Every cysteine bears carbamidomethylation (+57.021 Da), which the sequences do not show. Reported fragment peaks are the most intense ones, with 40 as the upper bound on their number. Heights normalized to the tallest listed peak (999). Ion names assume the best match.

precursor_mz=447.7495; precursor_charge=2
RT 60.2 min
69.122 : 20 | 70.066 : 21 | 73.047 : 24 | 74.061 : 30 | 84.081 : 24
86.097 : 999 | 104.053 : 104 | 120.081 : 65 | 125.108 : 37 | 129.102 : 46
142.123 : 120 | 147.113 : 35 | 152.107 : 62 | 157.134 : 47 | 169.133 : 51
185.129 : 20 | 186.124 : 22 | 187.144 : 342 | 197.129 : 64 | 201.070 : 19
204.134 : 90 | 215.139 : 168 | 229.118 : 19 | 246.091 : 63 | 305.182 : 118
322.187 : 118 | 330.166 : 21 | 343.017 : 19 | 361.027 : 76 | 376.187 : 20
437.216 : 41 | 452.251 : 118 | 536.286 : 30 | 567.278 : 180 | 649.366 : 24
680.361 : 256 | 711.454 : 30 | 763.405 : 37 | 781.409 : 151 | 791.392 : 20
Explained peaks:
147.113: y1 +K
204.134: y2 +G
305.182: y3 +T
452.251: y4 +F
567.278: y5 +D
680.361: y6 +I
781.409: y7 +T
215.139: b2 +LT
129.102: y1-H2O
186.124: y2-H2O
763.405: y7-H2O
197.129: b2-H2O
187.144: a2
229.118: ID internal
330.166: TID internal
376.187: IDF internal
74.061: imm(T)
84.081: imm(K-NH3)
86.097: imm(L/I)
120.081: imm(F)
Peptide candidates:
1. LTIDFTGK (99%)
Modifications: none
Chemical formula: C41H67N9O13
Calculated mass: 893.4858 Da
Observed mass: 893.484 Da
Order not shown by the fragments: none

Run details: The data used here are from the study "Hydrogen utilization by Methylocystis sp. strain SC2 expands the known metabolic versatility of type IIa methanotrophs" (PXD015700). Species of origin: Methylocystis hydrogenophila. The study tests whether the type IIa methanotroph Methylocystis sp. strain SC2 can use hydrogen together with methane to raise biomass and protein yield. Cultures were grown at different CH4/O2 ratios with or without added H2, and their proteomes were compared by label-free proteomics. Conditions of this sample: strain: SC2; material: cells. Digestion of the proteins employed trypsin. The mass spectrometer was Q Exactive.